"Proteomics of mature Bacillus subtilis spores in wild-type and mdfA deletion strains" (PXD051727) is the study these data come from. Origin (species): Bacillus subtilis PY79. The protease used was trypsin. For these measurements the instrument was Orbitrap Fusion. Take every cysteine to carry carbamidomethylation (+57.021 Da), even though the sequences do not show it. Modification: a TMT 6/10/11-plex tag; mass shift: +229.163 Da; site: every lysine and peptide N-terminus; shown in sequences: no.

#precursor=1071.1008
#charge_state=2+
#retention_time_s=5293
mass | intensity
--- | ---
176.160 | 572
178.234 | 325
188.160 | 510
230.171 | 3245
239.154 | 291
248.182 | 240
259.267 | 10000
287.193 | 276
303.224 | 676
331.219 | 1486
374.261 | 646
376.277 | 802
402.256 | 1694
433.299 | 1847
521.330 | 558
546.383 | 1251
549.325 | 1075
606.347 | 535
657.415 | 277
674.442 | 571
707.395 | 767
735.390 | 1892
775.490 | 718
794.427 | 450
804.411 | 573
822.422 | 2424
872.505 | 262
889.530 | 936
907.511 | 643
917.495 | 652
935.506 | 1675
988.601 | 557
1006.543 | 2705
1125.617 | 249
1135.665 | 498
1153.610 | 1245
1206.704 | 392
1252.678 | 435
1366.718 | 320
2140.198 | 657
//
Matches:
1) TAFGESLAFVNTQLGK (prob. 99%)
Mods: only the fixed ones; Formula: C92[13C]8H159N21[15N]2O28; Calculated mass: 2140.1934 Da; Precursor error: -3.0 ppm; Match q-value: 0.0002
Marked peaks: 230.17 (cleaved tag); 303.22 (a1); 331.22 (b1); 374.26 (a2); 376.28 (y1); 402.26 (b2); 433.30 (y2); 521.33 (a3); 546.38 (y3); 549.33 (b3); 606.35 (b4); 657.42 (y4-NH3); 674.44 (y4); 707.40 (a5); 735.39 (b5); 775.49 (y5); 794.43 (a6); 804.41 (b6-H2O); 822.42 (b6); 872.51 (y6-NH3); 889.53 (y6); 907.51 (a7); 917.50 (b7-H2O); 935.51 (b7); 988.60 (y7); 1006.54 (b8); 1125.62 (a9); 1135.67 (y8); 1153.61 (b9); 1206.70 (y9); 1252.68 (b10); 1366.72 (b11)